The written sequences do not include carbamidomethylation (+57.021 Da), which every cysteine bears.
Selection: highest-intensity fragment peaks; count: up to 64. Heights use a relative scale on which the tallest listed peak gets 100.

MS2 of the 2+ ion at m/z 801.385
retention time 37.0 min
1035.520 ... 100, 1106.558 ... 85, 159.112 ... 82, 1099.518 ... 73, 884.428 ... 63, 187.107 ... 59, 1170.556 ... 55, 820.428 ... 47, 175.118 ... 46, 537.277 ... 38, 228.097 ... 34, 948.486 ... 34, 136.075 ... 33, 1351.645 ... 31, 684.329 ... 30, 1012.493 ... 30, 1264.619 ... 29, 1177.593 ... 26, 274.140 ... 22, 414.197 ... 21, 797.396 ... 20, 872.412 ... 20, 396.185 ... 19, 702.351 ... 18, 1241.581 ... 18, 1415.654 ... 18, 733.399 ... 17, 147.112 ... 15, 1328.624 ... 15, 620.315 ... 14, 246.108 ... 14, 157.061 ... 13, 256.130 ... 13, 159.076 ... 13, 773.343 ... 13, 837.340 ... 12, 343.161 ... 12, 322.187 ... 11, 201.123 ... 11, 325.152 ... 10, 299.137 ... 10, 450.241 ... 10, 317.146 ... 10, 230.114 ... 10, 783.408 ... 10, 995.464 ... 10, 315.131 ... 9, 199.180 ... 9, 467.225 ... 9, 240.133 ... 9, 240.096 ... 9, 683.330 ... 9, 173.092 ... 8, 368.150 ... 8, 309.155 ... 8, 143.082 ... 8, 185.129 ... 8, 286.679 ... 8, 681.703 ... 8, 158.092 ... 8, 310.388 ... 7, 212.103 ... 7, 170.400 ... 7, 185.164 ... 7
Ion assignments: 143.082 (internal-AA); 158.092 (y1-NH3); 159.076 (internal-SA); 159.112 (a2); 175.118 (y1); 187.107 (b2); 201.123 (internal-SL); 212.103 (internal-SAA-H2O); 228.097 (internal-SSA-H2O); 230.114 (internal-SAA); 246.108 (internal-SSA); 256.130 (b3-H2O); 274.140 (b3); 317.146 (internal-SSAA); 322.187 (y2); 343.161 (b4-H2O); 414.197 (b5-H2O); 450.241 (y3); 537.277 (y4); 620.315 (y5-CH4SO); 733.399 (y6-CH4SO); 797.396 (y6); 820.428 (y7-CH4SO); 884.428 (y7); 948.486 (y8-CH4SO); 995.464 (y8-NH3); 1012.493 (y8); 1035.520 (y9-CH4SO); 1099.518 (y9); 1106.558 (y10-CH4SO); 1170.556 (y10); 1177.593 (y11-CH4SO); 1264.619 (y12-CH4SO); 1328.624 (y12); 1415.654 (y13)
Peptide: SVSSAASQSLM[Oxidation]SQFR
ID confidence: firm, 99%
Elemental formula: C65H108N20O25S | Bond coverage: 11 of 14 | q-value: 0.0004 | Neutral mass: 1600.755 Da | Residues the ladder does not order: S1-V2, S4-A5, L10-M11

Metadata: Enzyme used for proteolysis: trypsin. Instrument: Orbitrap Fusion Lumos.